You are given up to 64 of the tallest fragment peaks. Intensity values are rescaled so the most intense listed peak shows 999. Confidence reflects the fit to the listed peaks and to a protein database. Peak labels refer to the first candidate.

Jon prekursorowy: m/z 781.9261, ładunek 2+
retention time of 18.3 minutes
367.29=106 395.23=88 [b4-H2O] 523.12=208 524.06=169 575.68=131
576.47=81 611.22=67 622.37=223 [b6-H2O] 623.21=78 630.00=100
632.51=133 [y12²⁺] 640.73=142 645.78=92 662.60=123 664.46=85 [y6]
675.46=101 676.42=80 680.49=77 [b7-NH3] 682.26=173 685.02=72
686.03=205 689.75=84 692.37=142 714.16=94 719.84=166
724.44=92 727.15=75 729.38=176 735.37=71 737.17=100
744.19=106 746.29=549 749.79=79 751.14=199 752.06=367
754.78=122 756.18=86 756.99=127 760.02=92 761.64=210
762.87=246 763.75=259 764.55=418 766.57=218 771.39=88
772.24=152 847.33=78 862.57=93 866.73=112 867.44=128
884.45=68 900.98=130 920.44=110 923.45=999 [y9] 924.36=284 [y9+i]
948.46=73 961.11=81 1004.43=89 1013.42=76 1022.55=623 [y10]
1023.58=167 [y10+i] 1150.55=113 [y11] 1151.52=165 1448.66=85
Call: ELGLQVGSDAYAVIK
Estimated confidence: highly likely
Modifications: none
Formula: C70H115N17O23
Calculated mass: 1561.8352 Da
Mass error: +1.6 ppm
Intensity explained: 27%
Bond coverage: 5 of 14
Source protein: Molybdenum-pterin-binding protein (B2M23_18525, A0A0U3FVB3)
Protein's organism: Eubacterium limosum
Order taken from the database: E1-G3, G7-D9, A10-K15

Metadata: The biological material was derived from Eubacterium limosum. Sample details: strain: ATCC 8486; genome: CP019962.1; material: cells; treatment: gamma-butyrobetaine as growth substrate; dose: 50 mM; medium: defined anaerobic low salt medium. The digest was prepared with trypsin. Analysis was carried out on Orbitrap Fusion. Expect fragment mass errors of up to 0.5 m/z.